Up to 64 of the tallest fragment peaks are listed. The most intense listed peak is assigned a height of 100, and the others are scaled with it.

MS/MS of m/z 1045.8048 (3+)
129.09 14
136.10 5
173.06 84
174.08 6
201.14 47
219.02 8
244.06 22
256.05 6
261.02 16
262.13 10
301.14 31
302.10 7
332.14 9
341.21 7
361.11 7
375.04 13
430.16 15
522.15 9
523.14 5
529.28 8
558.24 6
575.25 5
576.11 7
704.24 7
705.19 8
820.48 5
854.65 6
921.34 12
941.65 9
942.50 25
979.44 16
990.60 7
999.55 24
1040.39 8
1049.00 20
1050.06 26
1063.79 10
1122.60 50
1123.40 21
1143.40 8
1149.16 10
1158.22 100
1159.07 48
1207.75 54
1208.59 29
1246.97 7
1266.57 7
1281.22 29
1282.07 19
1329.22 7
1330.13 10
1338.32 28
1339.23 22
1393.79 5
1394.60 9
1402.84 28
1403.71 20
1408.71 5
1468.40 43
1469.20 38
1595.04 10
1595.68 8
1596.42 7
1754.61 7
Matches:
* TVM[Oxidation]E[Dehydrated]NFVAFVDKCCAADDKEACFAVEGPK 80%
* T[Dehydrated]VM[Oxidation]ENFVAFVDKCCAADDKEACFAVEGPK 10%
Protein: Albumin (ALB, P02769) | Taxon: Bos taurus | Neutral mass: 3134.393 Da
Fragment ions (first sequence): 173.06 (a2); 201.14 (b2); 1468.40 (y27 2+); 301.14 (y3); 1050.06 (y20 2+); 244.06 (y2); 979.44 (b18 2+); 430.16 (y4); 129.09 (y1-H2O); 921.34 (y9); 1330.13 (y25-H2O 2+); 1394.60 (y26 2+); 529.28 (y5); 1143.40 (b21 2+); 1408.71 (y13)

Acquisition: The biological source of the sample is Xenopus laevis. Experimental condition: material: egg extract; extract: biotinylated H3.3 N-terminal tail peptide pull-down, streptavidin beads. The proteins were cleaved with trypsin. Fragment spectra were generated by HCD and measured on Orbitrap Fusion. Expect fragment mass errors of up to 0.5 m/z.